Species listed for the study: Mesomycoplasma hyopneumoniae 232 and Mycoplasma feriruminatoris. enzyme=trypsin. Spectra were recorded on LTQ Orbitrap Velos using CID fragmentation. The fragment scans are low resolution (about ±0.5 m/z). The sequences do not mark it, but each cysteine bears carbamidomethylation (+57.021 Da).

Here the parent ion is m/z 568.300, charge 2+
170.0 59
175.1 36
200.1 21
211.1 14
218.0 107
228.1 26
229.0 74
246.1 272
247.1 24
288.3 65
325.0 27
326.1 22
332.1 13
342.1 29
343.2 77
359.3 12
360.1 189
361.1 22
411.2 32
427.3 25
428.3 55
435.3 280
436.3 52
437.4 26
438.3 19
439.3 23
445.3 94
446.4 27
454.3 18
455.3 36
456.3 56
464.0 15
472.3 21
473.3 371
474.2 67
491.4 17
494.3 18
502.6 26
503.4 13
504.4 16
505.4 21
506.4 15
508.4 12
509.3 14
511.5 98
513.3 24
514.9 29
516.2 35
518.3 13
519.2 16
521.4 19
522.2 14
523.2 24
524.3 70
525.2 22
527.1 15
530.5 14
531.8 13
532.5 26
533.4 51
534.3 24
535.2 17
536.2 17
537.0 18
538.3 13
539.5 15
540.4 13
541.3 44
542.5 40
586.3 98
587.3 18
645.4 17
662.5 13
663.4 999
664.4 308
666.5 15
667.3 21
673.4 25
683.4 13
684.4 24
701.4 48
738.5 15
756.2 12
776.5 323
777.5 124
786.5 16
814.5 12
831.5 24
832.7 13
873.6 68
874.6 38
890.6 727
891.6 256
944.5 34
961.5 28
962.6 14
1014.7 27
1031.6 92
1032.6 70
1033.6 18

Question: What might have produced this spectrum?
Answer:
#1 NMNILDFLR 0.99

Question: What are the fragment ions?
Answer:
ion	m/z
y1	175.1
a2	218.0
b2-H2O	228.1
b2-NH3	229.0
b2	246.1
y2	288.3
b3-H2O	342.1
b3-NH3	343.2
b3	360.1
b3 13C	361.1
y3	435.3
y3 13C	436.3
a4	445.3
b4-H2O	455.3
b4-NH3	456.3
b4	473.3
b4 13C	474.2
y8^2	511.5
b5	586.3
b5 13C	587.3
y5	663.4
y5 13C	664.4
a6	673.4
b6-NH3	684.4
b6	701.4
y6	776.5
y6 13C	777.5
y7-NH3	873.6
y7-NH3 13C	874.6
y7	890.6
y7 13C	891.6
b8-NH3	944.5
b8	961.5
b8 13C	962.6

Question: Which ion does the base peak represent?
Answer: The m/z 663.4 peak is y5, meaning the last 5 residues (LDFLR), charge 1+.

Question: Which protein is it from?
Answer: Tyrosine--tRNA ligase (tyrS, Q601Y5, Mesomycoplasma hyopneumoniae), residues 125 to 133.

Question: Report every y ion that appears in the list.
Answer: y1, y2, y3, y5, y6, y7 and y8.

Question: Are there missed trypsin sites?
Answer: No.